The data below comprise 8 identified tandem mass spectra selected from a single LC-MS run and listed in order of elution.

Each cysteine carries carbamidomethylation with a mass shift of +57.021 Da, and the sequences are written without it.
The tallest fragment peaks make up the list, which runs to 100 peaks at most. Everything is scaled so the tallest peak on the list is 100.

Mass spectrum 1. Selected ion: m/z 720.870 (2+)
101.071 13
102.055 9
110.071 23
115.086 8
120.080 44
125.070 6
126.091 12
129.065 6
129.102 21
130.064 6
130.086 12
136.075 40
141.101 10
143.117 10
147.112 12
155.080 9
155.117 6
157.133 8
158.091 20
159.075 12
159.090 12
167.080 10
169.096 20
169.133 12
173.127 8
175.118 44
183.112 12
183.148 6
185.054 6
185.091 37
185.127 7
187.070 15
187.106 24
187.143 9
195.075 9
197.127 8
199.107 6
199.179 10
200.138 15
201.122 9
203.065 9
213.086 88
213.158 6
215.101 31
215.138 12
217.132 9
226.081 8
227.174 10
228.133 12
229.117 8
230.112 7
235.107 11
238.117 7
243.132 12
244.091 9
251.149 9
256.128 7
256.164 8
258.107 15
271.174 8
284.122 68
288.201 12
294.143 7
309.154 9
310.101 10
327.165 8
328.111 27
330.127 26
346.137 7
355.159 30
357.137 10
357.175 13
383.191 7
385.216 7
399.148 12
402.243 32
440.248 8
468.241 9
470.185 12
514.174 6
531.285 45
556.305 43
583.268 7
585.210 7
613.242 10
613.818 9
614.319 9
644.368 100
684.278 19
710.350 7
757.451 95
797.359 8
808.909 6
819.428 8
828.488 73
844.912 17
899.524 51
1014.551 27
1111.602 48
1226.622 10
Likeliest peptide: VDDPDAAILENLR
Confidence in the match: very high, 99%
Modified residues: none
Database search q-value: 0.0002
Taxon: Brugia malayi
Order taken from the database: V1-D2
Fragment ions: 644.368 -> y5; 757.451 -> y6; 213.086 -> int. DP; 828.488 -> y7; 284.122 -> int. PDA; 899.524 -> y8; 1111.602 -> y10; 531.285 -> y4; 175.118 -> y1; 556.305 -> y10²⁺; 185.091 -> int. DP-CO; 402.243 -> y3; 215.101 -> b2; 355.159 -> int. PDAA; 1014.551 -> y9; 328.111 -> int. DDP; 330.127 -> b3; 187.106 -> a2; 158.091 -> y1-NH3; 684.278 -> b7; 187.070 -> int. DA; 258.107 -> int. DAA; 200.138 -> int. NL-CO; 357.175 -> int. LEN; 243.132 -> int. LE; 288.201 -> y2; 215.138 -> int. LE-CO; 228.133 -> int. NL; 159.075 -> int. DA-CO; 399.148 -> int. DPDA; 613.242 -> b6; 199.179 -> int. IL-CO; 227.174 -> int. IL; 1226.622 -> y11; 102.055 -> Imm-E; 614.319 -> y11²⁺ iso1; 613.818 -> y11²⁺; 244.091 -> int. EN; 468.241 -> int. PDAAI; 271.174 -> y2-NH3; 256.164 -> int. AAI; 226.081 -> int. EN-H2O; 797.359 -> b8; 157.133 -> int. AI-CO; 385.216 -> y3-NH3; 185.127 -> int. AI

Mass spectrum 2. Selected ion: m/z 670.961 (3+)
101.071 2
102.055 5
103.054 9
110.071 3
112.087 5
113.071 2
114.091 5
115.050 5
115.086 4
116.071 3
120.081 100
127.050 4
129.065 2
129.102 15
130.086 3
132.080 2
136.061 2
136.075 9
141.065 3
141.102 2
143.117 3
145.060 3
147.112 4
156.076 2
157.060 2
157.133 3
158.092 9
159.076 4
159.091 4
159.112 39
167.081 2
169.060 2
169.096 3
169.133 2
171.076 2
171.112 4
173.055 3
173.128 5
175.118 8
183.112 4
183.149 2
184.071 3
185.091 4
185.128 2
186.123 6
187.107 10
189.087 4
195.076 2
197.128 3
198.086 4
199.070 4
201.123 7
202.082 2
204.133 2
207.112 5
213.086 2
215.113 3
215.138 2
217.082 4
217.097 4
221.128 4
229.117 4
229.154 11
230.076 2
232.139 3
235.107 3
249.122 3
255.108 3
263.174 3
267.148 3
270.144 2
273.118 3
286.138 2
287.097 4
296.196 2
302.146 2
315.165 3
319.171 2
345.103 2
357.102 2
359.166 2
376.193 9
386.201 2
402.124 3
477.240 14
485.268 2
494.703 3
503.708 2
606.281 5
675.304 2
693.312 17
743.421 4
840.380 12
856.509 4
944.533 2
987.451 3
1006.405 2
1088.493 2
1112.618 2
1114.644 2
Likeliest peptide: SVGGGDDSFTTFFSETGSGR
Confidence in the match: very high, 99%
Modified residues: none
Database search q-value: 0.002
Order taken from the database: S1-V2, G3-T10
Fragment ions: 120.081 -> Imm-F; 159.112 -> a2; 693.312 -> y7; 477.240 -> y5; 840.380 -> y8; 187.107 -> b2; 158.092 -> y1-NH3; 376.193 -> y4; 175.118 -> y1; 102.055 -> Imm-E; 115.050 -> int. GG; 207.112 -> int. SF-CO; 606.281 -> y6; 112.087 -> Imm-R-NH3; 217.082 -> int. SE; 189.087 -> int. SE-CO; 159.076 -> int. TG; 221.128 -> int. FT-CO; 127.050 -> int. GS-H2O; 217.097 -> int. SF-H2O; 287.097 -> int. GGGD; 199.070 -> int. SE-H2O; 145.060 -> int. GS; 249.122 -> int. FT; 987.451 -> y9; 184.071 -> int. GSG-H2O; 232.139 -> y2; 235.107 -> int. SF; 141.065 -> int. TG-H2O; 173.055 -> int. GD; 215.113 -> y2-NH3; 169.096 -> b2-H2O; 675.304 -> y7-H2O; 202.082 -> int. GSG; 319.171 -> y3; 230.076 -> int. GGD; 1088.493 -> y10; 1006.405 -> b11-H2O; 345.103 -> int. GGDD; 359.166 -> y4-NH3; 302.146 -> y3-NH3

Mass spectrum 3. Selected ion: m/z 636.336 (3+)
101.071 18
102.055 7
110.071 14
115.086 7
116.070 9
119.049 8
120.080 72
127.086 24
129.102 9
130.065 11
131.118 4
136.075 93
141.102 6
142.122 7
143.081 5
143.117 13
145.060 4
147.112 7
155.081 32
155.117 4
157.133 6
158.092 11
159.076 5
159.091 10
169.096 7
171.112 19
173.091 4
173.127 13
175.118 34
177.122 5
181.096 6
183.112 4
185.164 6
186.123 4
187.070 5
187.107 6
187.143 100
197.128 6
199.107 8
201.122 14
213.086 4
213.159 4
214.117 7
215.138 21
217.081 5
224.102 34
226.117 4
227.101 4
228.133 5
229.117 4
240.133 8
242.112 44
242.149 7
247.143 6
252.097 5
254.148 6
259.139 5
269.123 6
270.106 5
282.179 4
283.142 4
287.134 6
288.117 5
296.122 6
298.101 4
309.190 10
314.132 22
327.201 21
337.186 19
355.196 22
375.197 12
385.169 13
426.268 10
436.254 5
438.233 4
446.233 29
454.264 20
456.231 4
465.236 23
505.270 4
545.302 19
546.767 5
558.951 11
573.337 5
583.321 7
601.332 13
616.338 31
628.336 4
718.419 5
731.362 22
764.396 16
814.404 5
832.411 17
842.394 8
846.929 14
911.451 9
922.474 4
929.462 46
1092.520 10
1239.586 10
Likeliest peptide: TIPGSIVFYPTDAVAAER
Confidence in the match: very high, 99%
Modified residues: none
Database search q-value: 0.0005
Taxon: Brugia malayi
Order taken from the database: T1-I2, P3-V7, A16-E17
Fragment ions: 187.143 -> a2; 136.075 -> Imm-Y; 120.080 -> Imm-F; 929.462 -> y9; 242.112 -> int. PGS; 175.118 -> y1; 224.102 -> int. PGS-H2O; 155.081 -> int. PG; 616.338 -> y6; 446.233 -> y4; 127.086 -> int. PG-CO; 465.236 -> y9²⁺; 355.196 -> int. IPGS; 314.132 -> int. PTD; 731.362 -> y7; 215.138 -> b2; 454.264 -> int. PGSIV; 171.112 -> int. AV; 545.302 -> y5; 832.411 -> y8; 201.122 -> int. SI; 846.929 -> y16²⁺; 143.117 -> int. AV-CO; 601.332 -> int. PGSIVF; 173.127 -> int. SI-CO; 385.169 -> int. PTDA; 375.197 -> y3; 158.092 -> y1-NH3; 1239.586 -> y11; 1092.520 -> y10; 911.451 -> y9-H2O; 199.107 -> int. PT; 115.086 -> int. AA-CO; 242.149 -> int. AVA; 102.055 -> Imm-E; 296.122 -> int. PTD-H2O; 181.096 -> int. PT-H2O; 185.164 -> int. IV-CO; 287.134 -> y2-NH3; 247.143 -> int. VF; 197.128 -> b2-H2O; 288.117 -> int. TDA; 546.767 -> y10²⁺; 814.404 -> y8-H2O; 270.106 -> int. TDA-H2O; 143.081 -> int. AA; 187.070 -> int. DA; 159.076 -> int. DA-CO; 217.081 -> int. TD; 456.231 -> y9-H2O²⁺; 213.159 -> int. IV; 438.233 -> b5-H2O; 145.060 -> int. GS; 183.112 -> int. SI-H2O

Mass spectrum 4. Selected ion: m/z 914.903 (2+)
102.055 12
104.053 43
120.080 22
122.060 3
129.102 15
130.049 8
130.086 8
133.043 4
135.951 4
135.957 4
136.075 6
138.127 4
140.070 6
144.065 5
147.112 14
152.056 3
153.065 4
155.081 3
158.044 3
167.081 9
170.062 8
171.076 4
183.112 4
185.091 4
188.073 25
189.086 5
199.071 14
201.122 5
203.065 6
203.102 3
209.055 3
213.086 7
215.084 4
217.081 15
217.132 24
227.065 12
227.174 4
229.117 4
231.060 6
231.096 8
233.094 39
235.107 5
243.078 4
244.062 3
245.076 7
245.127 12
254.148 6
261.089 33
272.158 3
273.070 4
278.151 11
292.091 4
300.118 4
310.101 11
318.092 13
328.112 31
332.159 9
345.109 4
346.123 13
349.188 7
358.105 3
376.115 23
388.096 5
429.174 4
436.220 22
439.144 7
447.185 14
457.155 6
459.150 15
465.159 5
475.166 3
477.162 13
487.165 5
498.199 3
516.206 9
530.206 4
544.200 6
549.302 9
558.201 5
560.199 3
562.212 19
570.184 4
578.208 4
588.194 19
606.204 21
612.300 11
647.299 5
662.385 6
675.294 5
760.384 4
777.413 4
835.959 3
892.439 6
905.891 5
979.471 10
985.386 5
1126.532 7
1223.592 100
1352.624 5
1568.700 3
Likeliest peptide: MEDTEPFSDDLLSAMK
Confidence in the match: very high, 99%
Modified residues: none
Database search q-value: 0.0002
Taxon: Brugia malayi
Order taken from the database: M1-E2
Fragment ions: 1223.592 -> y11; 104.053 -> Imm-M; 233.094 -> a2; 261.089 -> b2; 328.112 -> int. EDT-H2O; 217.132 -> int. PF-CO; 376.115 -> b3; 120.080 -> Imm-F; 436.220 -> y4; 606.204 -> b5; 588.194 -> b5-H2O; 562.212 -> int. PFSDD; 129.102 -> y1-H2O; 459.150 -> b4-H2O; 217.081 -> int. DT; 447.185 -> int. PFSD; 199.071 -> int. DT-H2O; 147.112 -> y1; 318.092 -> int. SDD; 346.123 -> int. EDT; 477.162 -> b4; 227.065 -> int. ED-H2O; 245.127 -> int. PF; 102.055 -> Imm-E; 612.300 -> y11²⁺; 278.151 -> y2; 979.471 -> y9; 332.159 -> y3-NH3; 549.302 -> y5; 130.086 -> y1-NH3; 231.096 -> int. TE; 349.188 -> y3; 245.076 -> int. ED; 213.086 -> int. TE-H2O; 1126.532 -> y10; 254.148 -> int. LSA-H2O; 662.385 -> y6; 892.439 -> y8; 231.060 -> int. DD; 203.065 -> int. SD; 465.159 -> int. FSDD; 905.891 -> prec-H2O²⁺; 1352.624 -> y12; 675.294 -> int. PFSDDL; 189.086 -> int. DT-CO; 201.122 -> int. LS; 235.107 -> int. FS; 760.384 -> y7-NH3; 183.112 -> int. LS-H2O; 777.413 -> y7; 578.208 -> a5; 229.117 -> int. DL; 243.078 -> b2-H2O; 227.174 -> int. LL; 1568.700 -> y14; 203.102 -> int. TE-CO; 475.166 -> int. EDTE; 358.105 -> b3-H2O; 272.158 -> int. LSA

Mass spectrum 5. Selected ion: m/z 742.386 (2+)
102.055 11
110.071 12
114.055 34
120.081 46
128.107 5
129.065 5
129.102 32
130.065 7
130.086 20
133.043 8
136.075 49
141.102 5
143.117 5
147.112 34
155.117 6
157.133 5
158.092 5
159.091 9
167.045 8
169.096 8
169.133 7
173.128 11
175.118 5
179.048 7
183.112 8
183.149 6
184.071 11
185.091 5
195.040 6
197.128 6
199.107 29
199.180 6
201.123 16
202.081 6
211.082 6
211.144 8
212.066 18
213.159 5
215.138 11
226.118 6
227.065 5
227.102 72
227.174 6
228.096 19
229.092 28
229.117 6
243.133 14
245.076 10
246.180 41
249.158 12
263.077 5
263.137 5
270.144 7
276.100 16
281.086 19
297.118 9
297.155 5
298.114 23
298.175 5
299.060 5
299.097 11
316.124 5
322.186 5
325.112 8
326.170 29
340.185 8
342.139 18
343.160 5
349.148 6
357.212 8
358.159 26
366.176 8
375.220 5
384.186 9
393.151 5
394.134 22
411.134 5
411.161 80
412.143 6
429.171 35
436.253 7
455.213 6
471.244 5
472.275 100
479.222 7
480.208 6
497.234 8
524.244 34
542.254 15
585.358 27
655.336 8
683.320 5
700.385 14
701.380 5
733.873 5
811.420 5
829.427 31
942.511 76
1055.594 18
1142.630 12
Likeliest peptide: (+42.01)-ANNSILEDLPEVK
Confidence in the match: very high, 99%
Modified residues: acetylation on the N-terminus
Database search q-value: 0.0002
Taxon: Brugia malayi
Order taken from the database: none
Fragment ions: 472.275 -> y4; 411.161 -> b4-H2O; 942.511 -> y8; 227.102 -> int. PE; 246.180 -> y2; 429.171 -> b4; 147.112 -> y1; 114.055 -> b1; 524.244 -> b5-H2O; 129.102 -> y1-H2O; 829.427 -> y7; 199.107 -> int. PE-CO; 326.170 -> int. DLP; 229.092 -> int. NN; 585.358 -> y5; 358.159 -> int. LED; 298.114 -> int. NNS-H2O; 130.086 -> y1-NH3; 228.096 -> b2; 342.139 -> b3; 1055.594 -> y9; 201.123 -> int. SI; 542.254 -> b5; 700.385 -> y6; 243.133 -> int. LE; 1142.630 -> y10; 184.071 -> int. NS-H2O; 102.055 -> Imm-E; 215.138 -> int. LE-CO; 173.128 -> int. SI-CO; 245.076 -> int. ED; 655.336 -> b6; 211.144 -> int. LP; 325.112 -> b3-NH3; 340.185 -> int. LPE; 357.212 -> y3-H2O; 183.112 -> int. SI-H2O; 455.213 -> int. EDLP; 199.180 -> int. IL-CO; 183.149 -> int. LP-CO; 412.143 -> b4-NH3; 202.081 -> int. NS; 227.174 -> int. IL; 229.117 -> int. DL; 733.873 -> prec-NH3²⁺; 316.124 -> int. NNS; 375.220 -> y3; 811.420 -> y7-H2O; 227.065 -> int. ED-H2O; 471.244 -> int. ILED

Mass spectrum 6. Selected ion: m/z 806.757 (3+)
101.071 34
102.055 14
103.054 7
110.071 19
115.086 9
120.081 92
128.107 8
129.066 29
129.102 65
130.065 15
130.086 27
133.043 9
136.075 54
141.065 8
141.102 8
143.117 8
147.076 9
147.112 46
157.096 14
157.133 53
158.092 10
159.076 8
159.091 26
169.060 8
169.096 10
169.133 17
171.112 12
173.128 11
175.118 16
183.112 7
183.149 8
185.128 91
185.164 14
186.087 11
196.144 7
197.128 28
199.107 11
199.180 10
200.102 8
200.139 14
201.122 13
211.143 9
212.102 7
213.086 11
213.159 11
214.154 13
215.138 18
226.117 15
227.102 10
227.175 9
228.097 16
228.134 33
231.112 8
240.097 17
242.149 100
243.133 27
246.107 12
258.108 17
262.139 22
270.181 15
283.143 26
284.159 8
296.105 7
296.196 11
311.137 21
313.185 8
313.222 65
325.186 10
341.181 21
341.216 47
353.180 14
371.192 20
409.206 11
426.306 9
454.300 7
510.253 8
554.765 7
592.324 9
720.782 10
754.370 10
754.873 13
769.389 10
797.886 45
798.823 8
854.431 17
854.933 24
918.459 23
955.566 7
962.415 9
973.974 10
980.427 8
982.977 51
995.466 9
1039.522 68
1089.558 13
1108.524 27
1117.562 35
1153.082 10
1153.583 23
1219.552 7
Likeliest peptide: IAGVLEQLSGTLQPTRDETFDK
Confidence in the match: very high, 99%
Modified residues: none
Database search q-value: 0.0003
Order taken from the database: G10-Q13, P14-E18
Fragment ions: 242.149 -> b3; 120.081 -> Imm-F; 185.128 -> b2; 1039.522 -> y18²⁺; 129.102 -> y1-H2O; 313.222 -> a4; 157.133 -> a2; 982.977 -> y17²⁺; 341.216 -> b4; 147.112 -> y1; 797.886 -> y14²⁺; 1117.562 -> y20²⁺; 101.071 -> Imm-Q; 228.134 -> int. AGV; 129.066 -> int. AG; 197.128 -> int. TL-H2O; 130.086 -> y1-NH3; 1108.524 -> y9; 243.133 -> int. LE; 854.933 -> y15²⁺ iso1; 918.459 -> y16²⁺; 1153.583 -> y21²⁺ iso1; 262.139 -> y2; 371.192 -> int. LEQ; 215.138 -> int. TL; 854.431 -> y15²⁺; 258.108 -> int. EQ; 240.097 -> int. EQ-H2O; 228.097 -> int. SGT-H2O; 270.181 -> int. GVL; 226.117 -> int. QP; 102.055 -> Imm-E; 157.096 -> int. GV; 353.180 -> int. LEQ-H2O; 185.164 -> int. VL-CO; 201.122 -> int. LS; 754.873 -> y13²⁺ iso1; 214.154 -> a3; 246.107 -> int. SGT; 171.112 -> int. PT-CO; 199.107 -> int. PT; 213.159 -> int. VL; 173.128 -> int. LS-CO; 409.206 -> y3; 754.370 -> y13²⁺; 1153.082 -> y21²⁺; 973.974 -> y17-H2O²⁺; 426.306 -> a5; 510.253 -> y4; 159.076 -> int. GT; 141.065 -> int. GT-H2O; 454.300 -> b5; 1219.552 -> y10-NH3; 183.112 -> int. LS-H2O; 554.765 -> y9²⁺

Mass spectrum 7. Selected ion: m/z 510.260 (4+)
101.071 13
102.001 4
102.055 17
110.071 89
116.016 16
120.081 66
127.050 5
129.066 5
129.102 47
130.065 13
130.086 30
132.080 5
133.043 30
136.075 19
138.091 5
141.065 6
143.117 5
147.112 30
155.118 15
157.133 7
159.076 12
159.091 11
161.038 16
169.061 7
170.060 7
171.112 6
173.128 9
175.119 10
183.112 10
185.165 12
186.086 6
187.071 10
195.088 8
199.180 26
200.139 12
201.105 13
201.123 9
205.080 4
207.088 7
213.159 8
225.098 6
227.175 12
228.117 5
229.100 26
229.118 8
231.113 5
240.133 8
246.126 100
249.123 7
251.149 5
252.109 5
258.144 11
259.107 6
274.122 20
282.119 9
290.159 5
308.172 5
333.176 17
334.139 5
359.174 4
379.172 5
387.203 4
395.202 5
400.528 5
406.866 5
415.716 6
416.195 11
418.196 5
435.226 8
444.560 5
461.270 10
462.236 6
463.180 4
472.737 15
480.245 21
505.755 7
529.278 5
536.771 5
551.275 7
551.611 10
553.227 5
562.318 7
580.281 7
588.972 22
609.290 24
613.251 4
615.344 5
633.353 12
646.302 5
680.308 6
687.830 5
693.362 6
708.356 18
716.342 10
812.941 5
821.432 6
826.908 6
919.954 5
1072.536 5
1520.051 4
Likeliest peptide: CLLGQSHGIHNLVEFGEK
Confidence in the match: very high, 99%
Modified residues: only the fixed ones
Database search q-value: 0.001
Order taken from the database: C1-L2, G4-I9, H10-N11, G16-E17
Fragment ions: 246.126 -> a2; 110.071 -> Imm-H; 120.081 -> Imm-F; 129.102 -> y1-H2O; 133.043 -> a1; 147.112 -> y1; 130.086 -> y1-NH3; 199.180 -> int. LL-CO; 609.290 -> y5; 588.972 -> y16³⁺; 480.245 -> y4; 274.122 -> b2; 708.356 -> y6; 333.176 -> y3; 102.055 -> Imm-E; 101.071 -> Imm-Q; 185.165 -> int. LV-CO; 227.175 -> int. LL; 159.076 -> int. GE-CO; 258.144 -> y2-H2O; 551.611 -> y15³⁺ iso1; 187.071 -> int. GE; 282.119 -> int. SHG; 201.123 -> int. VE-CO; 213.159 -> int. LV; 229.118 -> int. VE; 195.088 -> int. HG; 207.088 -> int. SH-H2O; 551.275 -> y15³⁺; 169.061 -> int. GE-H2O; 505.755 -> prec-H2O⁴⁺; 821.432 -> y7; 462.236 -> y4-H2O; 171.112 -> int. LG; 225.098 -> int. SH; 186.086 -> int. GQ; 418.196 -> b8-H2O²⁺; 143.117 -> int. LG-CO; 251.149 -> int. IH; 252.109 -> int. HN; 536.771 -> y9²⁺; 395.202 -> int. SHGI; 1072.536 -> y9; 308.172 -> int. HGI; 334.139 -> int. EFG; 387.203 -> b3; 463.180 -> int. EFGE

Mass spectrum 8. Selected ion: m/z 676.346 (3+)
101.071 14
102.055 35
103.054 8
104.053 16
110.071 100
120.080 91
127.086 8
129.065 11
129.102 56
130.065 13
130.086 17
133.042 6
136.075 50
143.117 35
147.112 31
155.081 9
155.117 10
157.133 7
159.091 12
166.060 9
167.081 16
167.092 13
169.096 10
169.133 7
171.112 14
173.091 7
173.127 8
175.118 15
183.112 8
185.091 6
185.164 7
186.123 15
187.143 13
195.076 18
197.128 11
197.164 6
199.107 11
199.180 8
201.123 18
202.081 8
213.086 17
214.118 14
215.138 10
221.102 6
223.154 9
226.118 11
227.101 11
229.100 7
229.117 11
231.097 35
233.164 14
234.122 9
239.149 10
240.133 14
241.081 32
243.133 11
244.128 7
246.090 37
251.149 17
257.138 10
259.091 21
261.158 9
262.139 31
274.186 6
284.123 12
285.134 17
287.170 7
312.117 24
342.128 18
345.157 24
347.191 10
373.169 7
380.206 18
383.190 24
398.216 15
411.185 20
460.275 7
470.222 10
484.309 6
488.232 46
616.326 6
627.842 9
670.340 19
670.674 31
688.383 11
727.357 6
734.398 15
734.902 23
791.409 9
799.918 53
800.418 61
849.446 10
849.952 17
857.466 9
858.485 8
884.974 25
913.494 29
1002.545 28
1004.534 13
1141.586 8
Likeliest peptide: EEAVMNVLHFLQKPEDK
Confidence in the match: very high, 99%
Modified residues: none
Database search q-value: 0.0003
Taxon: Brugia malayi
Order taken from the database: N6-V7, L11-Q12, P14-E15
Fragment ions: 110.071 -> Imm-H; 120.080 -> Imm-F; 800.418 -> y13²⁺ iso1; 129.102 -> y1-H2O; 799.918 -> y13²⁺; 488.232 -> y4; 246.090 -> int. MN; 102.055 -> a1; 143.117 -> int. AV-CO; 231.097 -> a2; 241.081 -> b2-H2O; 670.674 -> prec-NH3³⁺; 262.139 -> y2; 147.112 -> y1; 884.974 -> y15²⁺; 312.117 -> b3-H2O; 345.157 -> int. VMN; 734.902 -> y12²⁺ iso1; 259.091 -> b2; 411.185 -> b4-H2O; 670.340 -> prec-H2O³⁺; 342.128 -> int. PED; 130.086 -> y1-NH3; 251.149 -> int. LH; 285.134 -> int. HF; 849.952 -> y14²⁺ iso1; 104.053 -> Imm-M; 734.398 -> y12²⁺; 186.123 -> int. NV-CO; 398.216 -> int. LHF; 214.118 -> int. NV; 101.071 -> Imm-Q; 233.164 -> int. FL-CO; 171.112 -> int. AV; 1004.534 -> y8; 227.101 -> int. PE; 199.107 -> int. PE-CO; 257.138 -> int. HF-CO; 470.222 -> y4-H2O; 849.446 -> y14²⁺; 791.409 -> y13-NH3²⁺; 261.158 -> int. FL; 223.154 -> int. LH-CO; 857.466 -> y7; 627.842 -> y10²⁺; 1141.586 -> y9; 373.169 -> y3-H2O; 244.128 -> y2-H2O; 727.357 -> y6-NH3; 616.326 -> y5

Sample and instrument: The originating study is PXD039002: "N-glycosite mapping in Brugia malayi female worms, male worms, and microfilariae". The sample material stems from Brugia malayi. The study maps N-linked glycosylation sites across the proteome of the filarial parasite Brugia malayi at three host stages: adult female worms, adult male worms and microfilariae. Tryptic peptides were deglycosylated with PNGase F in 18O water, either without enrichment (total) or after Fbs1-GYR enrichment of N-glycopeptides. Each stage sample was a pooled lysate analysed in technical triplicate. Sample details: material: microfilariae; time: microfilariae; treatment: PNGase F deglycosylation in 18O water; extract: total tryptic peptides (no enrichment). Digestion of the proteins employed trypsin. Tandem mass spectra were obtained on Q Exactive by means of HCD fragmentation.